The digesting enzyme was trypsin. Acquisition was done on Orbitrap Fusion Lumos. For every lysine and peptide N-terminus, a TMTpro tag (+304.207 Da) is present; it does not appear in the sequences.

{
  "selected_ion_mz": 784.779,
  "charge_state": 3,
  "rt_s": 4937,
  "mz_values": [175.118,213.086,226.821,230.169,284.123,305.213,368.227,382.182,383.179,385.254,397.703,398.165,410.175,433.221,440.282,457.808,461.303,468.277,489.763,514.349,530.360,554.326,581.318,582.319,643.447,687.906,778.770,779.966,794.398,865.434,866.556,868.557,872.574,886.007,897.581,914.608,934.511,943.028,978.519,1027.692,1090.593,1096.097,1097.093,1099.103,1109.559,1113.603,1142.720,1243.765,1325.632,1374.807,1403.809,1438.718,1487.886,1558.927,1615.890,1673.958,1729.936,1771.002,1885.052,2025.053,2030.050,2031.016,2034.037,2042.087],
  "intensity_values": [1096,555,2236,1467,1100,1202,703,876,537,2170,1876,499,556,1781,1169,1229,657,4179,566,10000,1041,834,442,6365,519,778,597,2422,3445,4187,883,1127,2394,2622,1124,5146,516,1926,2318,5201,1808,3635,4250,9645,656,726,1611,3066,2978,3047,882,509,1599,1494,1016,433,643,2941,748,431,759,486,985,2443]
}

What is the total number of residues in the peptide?
The peptide is 15 residues long.

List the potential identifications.
YNPDALMTDLPKPLR (near certain, 99%)

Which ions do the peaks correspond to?
175.118 is y1 | 213.086 is int(PD) | 284.123 is int(PDA) | 305.213 is whole tag | 368.227 is y3-NH3 | 385.254 is y3 | 398.165 is int(NPDA) | 440.282 is a1 | 457.808 is y5(2+) | 468.277 is b1 | 514.349 is y6(2+) | 530.360 is int(PK) | 554.326 is a2 | 582.319 is b2 | 643.447 is int(LPK) | 687.906 is y9(2+) | 778.770 is precursor-H2O(3+) | 779.966 is y11(2+) | 794.398 is b4 | 865.434 is b5 | 886.007 is y13(2+) | 897.581 is y5-NH3 | 914.608 is y5 | 934.511 is y14-NH3(2+) | 943.028 is y14(2+) | 978.519 is b6 | 1027.692 is y6 | 1109.559 is b7 | 1142.720 is y7 | 1243.765 is y8 | 1325.632 is b9 | 1374.807 is y9 | 1438.718 is b10 | 1487.886 is y10 | 1558.927 is y11 | 1673.958 is y12 | 1771.002 is y13 | 1885.052 is y14